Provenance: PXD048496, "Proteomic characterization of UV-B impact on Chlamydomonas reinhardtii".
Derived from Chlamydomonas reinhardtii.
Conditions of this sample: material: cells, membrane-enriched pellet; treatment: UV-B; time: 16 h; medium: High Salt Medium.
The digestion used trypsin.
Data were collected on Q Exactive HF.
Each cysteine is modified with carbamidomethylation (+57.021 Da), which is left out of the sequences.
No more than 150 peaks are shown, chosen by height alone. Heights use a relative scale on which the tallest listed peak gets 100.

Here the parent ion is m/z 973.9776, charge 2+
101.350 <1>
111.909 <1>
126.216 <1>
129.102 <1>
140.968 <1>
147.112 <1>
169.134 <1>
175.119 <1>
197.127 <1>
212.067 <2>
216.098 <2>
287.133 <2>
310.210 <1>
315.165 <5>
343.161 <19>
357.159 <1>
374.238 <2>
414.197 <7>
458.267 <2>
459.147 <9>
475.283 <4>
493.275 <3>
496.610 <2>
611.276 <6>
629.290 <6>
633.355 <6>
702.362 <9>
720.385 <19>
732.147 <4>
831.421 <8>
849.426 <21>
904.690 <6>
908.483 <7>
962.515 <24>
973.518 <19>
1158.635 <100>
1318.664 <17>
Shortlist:
1. (+27.99)-GSGIANTCPVLESGTTNLK, probability 85%
Mods: formylation on the N-terminus
Theoretical neutral mass: 1945.9415 Da
Mass error: -0.4 ppm
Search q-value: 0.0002
Neutral mass: 1945.941 Da
Residues the ladder does not order: G1-I4, N6-T7, P9-V10, G14-T15, N17-L18
Peak annotations:
1158.635  y11+
962.515  y9+
849.426  y8+
720.385  y7+
343.161  b4+
1318.664  y12+
831.421  y8-H2O+
414.197  b5+
633.355  y6+
629.290  b7+
611.276  b7-H2O+
315.165  a4+
475.283  y4+
212.067  b3-H2O+
374.238  y3+
287.133  internal-ANT
216.098  internal-NT
357.159  internal-CPV
310.210  internal-PVL
147.112  y1+
169.134  internal-PV-CO
197.127  internal-PV
129.102  y1-H2O+